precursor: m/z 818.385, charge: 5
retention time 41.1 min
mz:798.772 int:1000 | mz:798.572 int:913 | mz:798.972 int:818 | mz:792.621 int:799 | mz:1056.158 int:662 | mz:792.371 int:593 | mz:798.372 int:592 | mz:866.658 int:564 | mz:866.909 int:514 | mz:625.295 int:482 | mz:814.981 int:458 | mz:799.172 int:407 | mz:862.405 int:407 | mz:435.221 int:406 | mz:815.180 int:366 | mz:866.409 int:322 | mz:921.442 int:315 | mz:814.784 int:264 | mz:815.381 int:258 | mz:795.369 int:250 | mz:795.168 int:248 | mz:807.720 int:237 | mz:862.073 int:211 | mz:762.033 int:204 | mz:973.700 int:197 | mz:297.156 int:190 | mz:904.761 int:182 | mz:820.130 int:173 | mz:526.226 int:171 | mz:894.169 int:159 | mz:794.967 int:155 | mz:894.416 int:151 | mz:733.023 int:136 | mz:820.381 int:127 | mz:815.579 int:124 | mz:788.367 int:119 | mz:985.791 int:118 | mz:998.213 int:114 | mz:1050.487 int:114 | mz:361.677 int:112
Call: VPGGGEQPAQPNGWQYHSPSRPGSTAFPSQDGETGGHRR at M+1 (prob. 90%)
Explained intensity: 62% | Bond coverage: 10 of 38 | Source protein: Pleckstrin homology domain-containing family A member 6 (PLEKHA6, Q9Y2H5) | Residues whose order the peaks leave open: P2-Q7, P8-Q10, P11-N12, G13-W14, P19-D31, G32-R39
Marked peaks: 798.772 is y38(5+) 13C2; 798.572 is y38(5+) 13C; 798.972 is y38(5+) 13C3; 1056.158 is y29(3+); 798.372 is y38(5+); 625.295 is b7; 814.981 is precursor-NH3(5+) 13C; 862.405 is y24(3+) 13C; 435.221 is y8(2+); 815.180 is precursor-NH3(5+) 13C2; 921.442 is b10; 814.784 is precursor-NH3(5+); 815.381 is precursor-NH3(5+) 13C3; 807.720 is y23(3+); 862.073 is y24(3+); 762.033 is y22(3+); 297.156 is QPA internal; 904.761 is y25(3+); 526.226 is PGGGEQ internal; 733.023 is y21(3+); 985.791 is y27(3+)

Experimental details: The origin of the sample is Homo sapiens. The sample: material: kidney tissue; method: LC-MS/MS, Q Exactive HF. Digestion enzyme: trypsin. Fragmentation was done with HCD.